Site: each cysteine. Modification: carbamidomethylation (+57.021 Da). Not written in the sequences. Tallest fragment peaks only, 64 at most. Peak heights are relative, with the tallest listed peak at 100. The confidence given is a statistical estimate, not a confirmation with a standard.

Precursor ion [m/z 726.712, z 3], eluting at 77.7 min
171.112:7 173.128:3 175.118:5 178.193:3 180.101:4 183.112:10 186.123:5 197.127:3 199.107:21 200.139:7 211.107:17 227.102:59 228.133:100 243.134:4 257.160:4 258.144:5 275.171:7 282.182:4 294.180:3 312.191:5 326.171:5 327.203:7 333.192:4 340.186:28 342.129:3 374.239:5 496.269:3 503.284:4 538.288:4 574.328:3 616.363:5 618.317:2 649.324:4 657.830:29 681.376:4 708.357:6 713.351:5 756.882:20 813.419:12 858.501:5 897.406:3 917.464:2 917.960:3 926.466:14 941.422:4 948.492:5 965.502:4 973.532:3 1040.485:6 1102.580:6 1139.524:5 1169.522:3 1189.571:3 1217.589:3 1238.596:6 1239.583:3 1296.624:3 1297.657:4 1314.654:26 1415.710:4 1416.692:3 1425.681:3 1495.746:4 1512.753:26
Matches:
#1 INVPELPTPDEDNKLEVQK 0.99
PTMs: none | Bonds covered: 14 of 18 | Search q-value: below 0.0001 | From protein: Centromere/kinetochore protein zw10 homolog (ZW10, O43264) | Position in protein: 431-449 | Organism: Homo sapiens | Residues the ladder does not order: I1-N2, P4-E5, N13-K14, Q18-K19
Identified fragments: internal PT-CO 171.112, internal VP 197.127, internal PT 199.107, a2 200.139, b2-NH3 211.107, internal PE 227.102, b2 228.133, internal EL 243.134, y2-H2O 257.160, y2-NH3 258.144, y2 275.171, internal LPT-H2O 294.180, internal LPT 312.191, internal VPE 326.171, b3 327.203, internal PEL 340.186, internal PDE 342.129, y3 374.239, y4 503.284, internal PELPT 538.288, y5 616.363, y11-NH3^2 649.324, y11^2 657.830, y12^2 708.357, y13^2 756.882, y14^2 813.419, y7 858.501, y16-H2O^2 917.464, y16-NH3^2 917.960, y16^2 926.466, y8 973.532, y9 1102.580, y10 1217.589, y11-H2O 1296.624, y11 1314.654, y12 1415.710, y13-NH3 1495.746, y13 1512.753

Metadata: Material from Homo sapiens was analysed. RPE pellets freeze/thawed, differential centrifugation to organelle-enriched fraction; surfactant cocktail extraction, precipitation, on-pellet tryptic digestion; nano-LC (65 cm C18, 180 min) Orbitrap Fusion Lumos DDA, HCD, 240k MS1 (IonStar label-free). Sample details: material: retinal pigment epithelium, organelle-enriched fraction; clinical group: no AMD (Minnesota Grading System stage 1). Digested with trypsin. Tandem mass spectra were obtained on Orbitrap Fusion Lumos.